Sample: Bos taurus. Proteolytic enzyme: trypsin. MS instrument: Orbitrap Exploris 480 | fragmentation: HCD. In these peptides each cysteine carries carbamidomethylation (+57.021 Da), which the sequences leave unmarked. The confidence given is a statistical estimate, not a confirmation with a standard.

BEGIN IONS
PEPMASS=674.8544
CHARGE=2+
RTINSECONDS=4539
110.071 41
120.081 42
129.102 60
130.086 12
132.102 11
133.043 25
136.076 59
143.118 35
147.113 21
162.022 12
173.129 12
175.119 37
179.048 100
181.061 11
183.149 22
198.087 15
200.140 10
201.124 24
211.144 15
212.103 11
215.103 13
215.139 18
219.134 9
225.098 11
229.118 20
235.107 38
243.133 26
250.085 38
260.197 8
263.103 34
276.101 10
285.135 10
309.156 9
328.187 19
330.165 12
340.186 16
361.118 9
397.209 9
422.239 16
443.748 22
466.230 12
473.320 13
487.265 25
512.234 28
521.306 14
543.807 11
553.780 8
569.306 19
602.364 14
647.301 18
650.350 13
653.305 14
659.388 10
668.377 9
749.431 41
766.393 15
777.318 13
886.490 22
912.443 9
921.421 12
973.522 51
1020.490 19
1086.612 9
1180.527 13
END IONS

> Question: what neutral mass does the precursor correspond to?
1347.694 Da; that is (m/z − 1.00728) times 2.

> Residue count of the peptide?
11 residues long.

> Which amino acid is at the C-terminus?
Arginine (R).

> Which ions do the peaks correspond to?
110.071,H immonium
120.081,F immonium
175.119,y1
235.107,a2
263.103,b2
443.748,y7 2+
473.320,y4
487.265,y8 2+
543.807,y9 2+
602.364,y5
749.431,y6
886.490,y7
973.522,y8
1086.612,y9

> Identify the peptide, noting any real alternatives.
DFISHFEGLKR (confident)

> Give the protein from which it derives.
Glutathione S-transferase (LOC783879, F6QEM8), residues 208 to 218 (other genes whose proteins hold it: 1).

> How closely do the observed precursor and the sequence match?
A theoretical m/z of 674.8540 puts the error at +0.5 ppm.

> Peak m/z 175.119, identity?
The peak at m/z 175.119 is assigned to y1, which represents the last residue (R), charge 1+.

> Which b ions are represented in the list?
b2.